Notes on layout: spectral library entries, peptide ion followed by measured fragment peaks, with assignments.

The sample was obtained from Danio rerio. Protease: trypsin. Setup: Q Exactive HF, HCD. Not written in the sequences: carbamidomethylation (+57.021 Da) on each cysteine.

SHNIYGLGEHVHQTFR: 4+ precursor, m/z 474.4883
110.072 356 imm H
119.049 127
120.081 338 imm F
129.103 529
136.076 999 imm Y
136.865 100
143.118 176
146.293 95
147.112 264
155.117 144
158.179 106
168.664 114
175.119 195 y(1)
187.144 305
199.181 256
200.086 158
201.124 193
213.747 746
215.139 212
225.098 338 b(2)
228.135 104 internal NI
267.150 102 y(4)-H2O++
301.424 127
304.170 117
324.129 142 internal GEH
339.141 288 b(3)
386.426 118
441.280 126
452.156 212
452.227 272 b(4)
462.743 133 y(7)++
465.775 142
528.355 144
551.274 134
555.778 210 y(9)++
610.855 255
640.829 398 y(11)++
672.312 198 b(6)
688.347 349 y(5)
720.404 250
721.371 143
722.356 298 y(12)++
735.363 323
787.423 231 y(6)
Posterior probability: 0.99

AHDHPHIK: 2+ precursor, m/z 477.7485
110.072 535 imm H
129.103 999 y(1)-H2O
130.087 338 y(1)-NH3
141.066 155
141.102 86
143.118 55
147.113 489 y(1)
159.077 292
159.092 58
166.062 129
175.119 48
181.109 153 a(2)
183.114 60
186.124 149
187.072 482
187.109 91
192.077 128
204.135 826
209.104 462 b(2)
213.667 100
215.139 47
216.136 50
217.138 55
221.104 732
234.146 262
235.119 174
237.135 90
239.114 67
242.187 50 y(2)-H2O
244.167 75
253.094 153
260.198 144 y(2)
306.121 49 b(3)-H2O
319.161 56
324.131 212 b(3)
334.157 208
334.654 312
335.151 95
343.217 193
348.156 198 b(6)++
348.204 47 internal PHI
375.181 51
378.546 59
384.188 304
390.701 78
395.204 96
397.256 112 y(3)
414.259 46
421.571 73
423.199 132
430.191 86
433.198 72 a(4)
436.578 113
436.912 74
439.707 55
440.232 76
442.234 298 y(7)++
442.586 53
443.300 51
448.205 211
459.213 55
460.223 109
461.191 127 b(4)
465.174 150
468.211 102
468.718 96
470.227 95
487.207 47 internal HDHP
494.310 299 y(4)
506.238 96
514.217 129
531.245 105
532.289 77
540.207 65
544.310 68
548.304 70
564.244 89
572.329 50
589.825 58
598.830 118
600.293 63
609.254 77
613.362 121
631.371 106 y(5)
635.287 46
650.294 48
652.307 48
657.393 50
666.333 71
667.309 68 a(6)
668.301 339
695.303 219 b(6)
732.297 59
746.396 271 y(6)
750.305 410
767.368 164
780.388 57
807.328 128
808.365 65
825.332 83
Posterior probability: 0.99